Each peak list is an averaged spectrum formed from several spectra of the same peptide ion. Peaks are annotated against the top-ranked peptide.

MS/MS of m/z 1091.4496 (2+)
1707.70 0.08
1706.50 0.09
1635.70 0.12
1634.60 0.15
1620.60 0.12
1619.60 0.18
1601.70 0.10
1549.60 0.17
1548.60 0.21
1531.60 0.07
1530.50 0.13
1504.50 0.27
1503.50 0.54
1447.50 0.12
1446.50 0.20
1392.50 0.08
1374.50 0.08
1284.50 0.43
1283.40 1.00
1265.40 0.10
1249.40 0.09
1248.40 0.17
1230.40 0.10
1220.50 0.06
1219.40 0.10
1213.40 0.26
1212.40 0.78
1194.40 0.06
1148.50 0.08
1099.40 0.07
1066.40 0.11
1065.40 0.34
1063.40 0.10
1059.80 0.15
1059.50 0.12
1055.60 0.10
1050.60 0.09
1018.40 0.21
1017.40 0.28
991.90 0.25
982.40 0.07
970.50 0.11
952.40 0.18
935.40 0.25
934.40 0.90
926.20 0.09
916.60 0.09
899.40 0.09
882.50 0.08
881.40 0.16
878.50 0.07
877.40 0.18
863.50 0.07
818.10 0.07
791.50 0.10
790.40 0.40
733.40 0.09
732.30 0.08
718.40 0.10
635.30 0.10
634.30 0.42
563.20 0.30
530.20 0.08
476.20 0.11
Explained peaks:
* 476.20 = y4
* 530.20 = b5-H2O
* 563.20 = y5
* 634.30 = y6
* 635.30 = y6 isotope
* 733.40 = y7
* 790.40 = y8
* 791.50 = y8 isotope
* 818.10 = y16^2+
* 877.40 = y9
* 878.50 = y9 isotope
* 881.40 = b8-H2O
* 899.40 = b8
* 934.40 = y10
* 935.40 = y10 isotope
* 952.40 = b9-H2O
* 982.40 = y19-H2O^2+
* 1065.40 = y11
* 1066.40 = y11 isotope
* 1099.40 = b10-H2O
* 1194.40 = y12-H2O
* 1212.40 = y12
* 1213.40 = y12 isotope
* 1230.40 = b11-H2O
* 1248.40 = b11
* 1249.40 = b11 isotope
* 1283.40 = y13
* 1284.50 = y13 isotope
* 1374.50 = b13-H2O
* 1392.50 = b13
* 1446.50 = y14
* 1447.50 = y14 isotope
* 1503.50 = y15
* 1504.50 = y15 isotope
* 1530.50 = b15-H2O
* 1531.60 = b15-H2O isotope
* 1548.60 = b15
* 1549.60 = b15 isotope
* 1619.60 = b16
* 1620.60 = b16 isotope
* 1634.60 = y16
* 1635.70 = y16 isotope
* 1706.50 = b17
* 1707.70 = b17 isotope
Rank 1: TVMSEMGYAM[Oxidation]MGSGVASGEDR
How sure: highly likely
Could also be: none close
Chemical formula: C86H140N24O34S4; Calculated monoisotopic mass: 2180.8847 Da; Matched intensity: 80%; From protein: Cell division protein FtsZ (ftsZ, P0A9A6); Location: 215-235; Organism: Escherichia coli; Stretches of unproven order: T1-E5, G18-R21

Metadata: The sample derives from Escherichia coli. Spectra were acquired by CID fragmentation. Expect fragment mass errors of up to 0.5 m/z.